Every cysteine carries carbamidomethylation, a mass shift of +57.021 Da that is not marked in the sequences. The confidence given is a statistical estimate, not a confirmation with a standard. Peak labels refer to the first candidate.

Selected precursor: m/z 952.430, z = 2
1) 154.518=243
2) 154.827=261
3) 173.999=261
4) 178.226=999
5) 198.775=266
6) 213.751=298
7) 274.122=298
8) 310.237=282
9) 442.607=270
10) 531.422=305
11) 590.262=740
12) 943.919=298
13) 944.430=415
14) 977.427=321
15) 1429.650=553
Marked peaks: y5 at 590.262 | y13 at 1429.650 | b2 at 274.122 | parent-NH3++ at 943.919
Top candidate: LCNSPSPQMNGKPCEGK (60%)

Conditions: Proteolysis: trypsin. Peptides were fragmented with HCD and the spectra were recorded on Orbitrap Fusion Lumos.